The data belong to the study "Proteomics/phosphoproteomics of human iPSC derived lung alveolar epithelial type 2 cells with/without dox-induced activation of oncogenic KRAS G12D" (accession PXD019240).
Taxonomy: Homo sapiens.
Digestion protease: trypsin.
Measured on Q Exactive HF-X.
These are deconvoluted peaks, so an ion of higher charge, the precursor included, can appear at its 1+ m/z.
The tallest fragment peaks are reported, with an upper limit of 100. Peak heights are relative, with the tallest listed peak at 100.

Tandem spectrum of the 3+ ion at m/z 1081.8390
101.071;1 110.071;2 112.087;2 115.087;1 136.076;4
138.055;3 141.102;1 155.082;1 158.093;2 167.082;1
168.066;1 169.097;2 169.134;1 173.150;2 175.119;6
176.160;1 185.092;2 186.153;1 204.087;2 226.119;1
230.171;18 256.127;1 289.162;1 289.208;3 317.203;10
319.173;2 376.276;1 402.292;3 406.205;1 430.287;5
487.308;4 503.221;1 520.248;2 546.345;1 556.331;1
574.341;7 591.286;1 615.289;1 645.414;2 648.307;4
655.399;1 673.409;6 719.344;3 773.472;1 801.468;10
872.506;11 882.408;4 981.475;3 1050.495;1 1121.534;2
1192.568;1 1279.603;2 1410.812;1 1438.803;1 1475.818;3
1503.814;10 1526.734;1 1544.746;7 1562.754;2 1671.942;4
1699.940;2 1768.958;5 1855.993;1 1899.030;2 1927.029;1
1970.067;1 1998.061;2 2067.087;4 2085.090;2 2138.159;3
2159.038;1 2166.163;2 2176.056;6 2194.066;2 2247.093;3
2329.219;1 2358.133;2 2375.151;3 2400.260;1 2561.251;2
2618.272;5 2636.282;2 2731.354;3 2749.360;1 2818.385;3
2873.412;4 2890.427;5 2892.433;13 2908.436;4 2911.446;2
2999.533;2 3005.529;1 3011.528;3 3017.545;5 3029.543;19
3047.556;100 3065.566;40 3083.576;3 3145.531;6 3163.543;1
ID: [+229.1629]-SLGSVQAPSYGARPVS[+79.9663]SAAS[+79.9663]VYAGAGGSGSR (90%)
Modifications: a TMT 6/10/11-plex tag on the N-terminus, phosphorylation on S16 and phosphorylation on S20
Elemental formula: C128[13C]4H214N39[15N]O51P2
Intensity explained: 34%
Bonds covered: 18 of 30
From protein: Keratin, type I cytoskeletal 18 (KRT18, P05783)
Position in protein: 15-45
Organism: Homo sapiens
Neutral mass: 3242.495 Da
Matched peaks: 101.071: imm Q; 112.087: imm R-NH3; 136.076: imm Y; 158.093: y1-NH3+; 175.119: y1+; 230.171: cleaved tag; 256.127: internal APS; 289.208: a1+; 317.203: b1+; 319.173: y3+; 402.292: a2+; 406.205: y4+; 430.287: b2+; 487.308: b3+; 503.221: y6-NH3+; 520.248: y6+; 546.345: a4+; 556.331: b4-H2O+; 574.341: b4+; 591.286: y7+; 645.414: a5+; 648.307: y8+; 655.399: b5-H2O+; 673.409: b5+; 719.344: y9+; 773.472: a6+; 801.468: b6+; 872.506: b7+; 882.408: y10+; 981.475: y11+; 1050.495: y12-H3PO4+; 1121.534: y13-H3PO4+; 1192.568: y14-H3PO4+; 1279.603: y15-H3PO4+; 1475.818: a13+; 1503.814: b13+; 1671.942: a15+; 1699.940: b15+; 1768.958: b16-H3PO4+; 1855.993: b17-H3PO4+; 1927.029: b18-H3PO4+; 1998.061: b19-H3PO4+